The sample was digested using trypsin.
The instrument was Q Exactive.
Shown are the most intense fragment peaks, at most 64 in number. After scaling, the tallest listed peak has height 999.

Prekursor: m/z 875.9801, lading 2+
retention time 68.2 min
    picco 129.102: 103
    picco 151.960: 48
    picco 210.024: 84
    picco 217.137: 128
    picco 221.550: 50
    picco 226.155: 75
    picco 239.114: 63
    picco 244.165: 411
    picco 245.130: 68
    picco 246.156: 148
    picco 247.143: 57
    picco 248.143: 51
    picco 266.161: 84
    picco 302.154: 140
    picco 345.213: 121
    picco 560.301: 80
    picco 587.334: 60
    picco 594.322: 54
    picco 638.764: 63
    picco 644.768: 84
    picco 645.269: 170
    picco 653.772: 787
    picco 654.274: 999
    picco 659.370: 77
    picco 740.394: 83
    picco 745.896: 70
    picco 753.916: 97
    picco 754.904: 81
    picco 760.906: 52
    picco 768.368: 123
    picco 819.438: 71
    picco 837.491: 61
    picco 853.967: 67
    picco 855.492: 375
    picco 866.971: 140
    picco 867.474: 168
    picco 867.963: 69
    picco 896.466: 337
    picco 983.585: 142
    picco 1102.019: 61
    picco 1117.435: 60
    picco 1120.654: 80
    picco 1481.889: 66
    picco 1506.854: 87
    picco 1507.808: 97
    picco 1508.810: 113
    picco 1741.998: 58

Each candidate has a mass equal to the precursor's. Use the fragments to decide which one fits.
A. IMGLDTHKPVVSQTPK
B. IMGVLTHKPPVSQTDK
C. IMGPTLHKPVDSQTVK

Chosen: A (IMGLDTHKPVVSQTPK).

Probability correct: 0.99
Identified fragments:
* 244.165 = y2 +PK
* 345.213 = y3 +T
* 560.301 = y5 +SQ
* 659.370 = y6 +V
* 855.492 = y8 +PV
* 983.585 = y9 +K
* 1120.654 = y10 +H
* 753.916 = y14(2+)
* 819.438 = y15(2+) +M
* 245.130 = b2 +IM
* 302.154 = b3 +G
* 768.368 = b7
* 896.466 = b8 +K
* 1507.808 = b14
* 129.102 = y1-H2O
* 226.155 = y2-H2O
* 837.491 = y8-H2O
* 745.896 = b14-NH3(2+)
* 217.137 = a2
* 866.971 = precursor-H2O(2+)
* 867.474 = precursor-NH3(2+)
* 239.114 = int TH
* 266.161 = int HK
* 1508.810 = b14 M+1